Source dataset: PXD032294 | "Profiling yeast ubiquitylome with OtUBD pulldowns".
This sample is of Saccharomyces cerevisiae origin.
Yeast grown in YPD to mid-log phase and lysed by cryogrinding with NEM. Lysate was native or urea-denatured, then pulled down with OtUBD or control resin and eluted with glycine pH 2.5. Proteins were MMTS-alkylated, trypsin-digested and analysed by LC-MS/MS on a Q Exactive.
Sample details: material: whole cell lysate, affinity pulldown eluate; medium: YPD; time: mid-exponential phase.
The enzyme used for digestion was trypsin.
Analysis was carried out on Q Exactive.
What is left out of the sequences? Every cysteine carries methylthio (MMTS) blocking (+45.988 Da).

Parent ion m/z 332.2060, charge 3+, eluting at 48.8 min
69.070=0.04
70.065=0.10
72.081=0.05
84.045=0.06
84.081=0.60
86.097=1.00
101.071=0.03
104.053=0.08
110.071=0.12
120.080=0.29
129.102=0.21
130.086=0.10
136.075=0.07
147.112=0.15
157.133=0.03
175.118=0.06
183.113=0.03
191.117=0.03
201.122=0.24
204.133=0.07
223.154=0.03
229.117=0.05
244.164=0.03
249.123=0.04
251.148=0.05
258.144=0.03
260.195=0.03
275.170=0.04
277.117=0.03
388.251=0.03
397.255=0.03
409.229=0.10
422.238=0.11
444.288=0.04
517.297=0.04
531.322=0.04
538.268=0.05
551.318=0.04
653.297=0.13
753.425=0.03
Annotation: 147.11 (y1 +K), 260.20 (y2 +I), 397.26 (y3 +H), 753.43 (y6 +DQL), 129.10 (y1-H2O), 130.09 (y1-NH3), 84.05 (imm(Q-NH3)), 84.08 (imm(K-NH3)), 86.10 (imm(L/I)), 101.07 (imm(Q)), 110.07 (imm(H))
Likeliest peptide: KLDQLHIK (99%)
Calculated mass: 993.5971 Da; Mass error: -0.9 ppm; Intensity explained: 55%; Cleavages seen: 4 of 7; From protein: Ubiquitin ligase-binding protein BUL1 (BUL1, P48524); Species: Saccharomyces cerevisiae; Precursor neutral mass: 993.596 Da; Stretches of unproven order: K1-L2, D3-L5